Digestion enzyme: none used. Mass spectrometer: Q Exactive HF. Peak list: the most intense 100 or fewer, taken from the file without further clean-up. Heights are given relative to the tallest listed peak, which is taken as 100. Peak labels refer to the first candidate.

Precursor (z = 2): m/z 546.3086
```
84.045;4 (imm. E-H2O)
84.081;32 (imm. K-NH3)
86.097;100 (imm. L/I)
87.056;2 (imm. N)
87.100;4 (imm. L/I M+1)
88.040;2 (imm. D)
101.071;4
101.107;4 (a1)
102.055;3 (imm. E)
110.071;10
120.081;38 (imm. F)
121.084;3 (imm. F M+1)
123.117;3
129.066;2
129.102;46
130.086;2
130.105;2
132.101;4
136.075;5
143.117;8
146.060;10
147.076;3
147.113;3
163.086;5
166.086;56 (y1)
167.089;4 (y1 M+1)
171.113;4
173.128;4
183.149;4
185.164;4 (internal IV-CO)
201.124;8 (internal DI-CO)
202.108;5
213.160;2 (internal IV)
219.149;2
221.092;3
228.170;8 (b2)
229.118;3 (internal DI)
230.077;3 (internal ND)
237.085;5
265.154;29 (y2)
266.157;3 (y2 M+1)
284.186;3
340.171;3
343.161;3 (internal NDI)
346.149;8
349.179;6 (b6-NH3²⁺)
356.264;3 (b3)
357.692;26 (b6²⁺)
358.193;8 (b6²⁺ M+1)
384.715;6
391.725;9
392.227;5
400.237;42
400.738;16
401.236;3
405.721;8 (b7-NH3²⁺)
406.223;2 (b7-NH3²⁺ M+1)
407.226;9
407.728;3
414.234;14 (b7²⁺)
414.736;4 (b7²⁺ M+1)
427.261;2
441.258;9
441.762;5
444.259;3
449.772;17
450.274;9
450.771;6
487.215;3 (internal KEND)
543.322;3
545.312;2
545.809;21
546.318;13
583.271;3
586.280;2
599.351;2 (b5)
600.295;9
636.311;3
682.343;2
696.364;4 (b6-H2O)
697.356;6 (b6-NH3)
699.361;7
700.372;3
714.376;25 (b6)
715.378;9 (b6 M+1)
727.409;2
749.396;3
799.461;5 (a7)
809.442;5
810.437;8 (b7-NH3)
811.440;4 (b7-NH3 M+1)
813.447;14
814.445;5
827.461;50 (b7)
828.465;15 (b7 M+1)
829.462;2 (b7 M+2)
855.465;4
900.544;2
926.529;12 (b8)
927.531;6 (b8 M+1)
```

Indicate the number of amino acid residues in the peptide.
A total of 9 residues.

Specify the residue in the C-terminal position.
Phenylalanine, i.e. F.

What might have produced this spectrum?
KVKENDIVF
Probability: 99%
Next best: -

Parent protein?
tRNA (guanine(10)-N(2))-methyltransferase TRMT11 (TRMT11, Q7Z4G4), residues 212 to 220.

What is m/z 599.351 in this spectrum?
Ion b5 is the peak at m/z 599.351: the first 5 residues (KVKEN), charge 1+.

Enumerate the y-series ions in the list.
y1 and y2.

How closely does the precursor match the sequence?
Theoretical m/z 546.3084; mass error +0.4 ppm.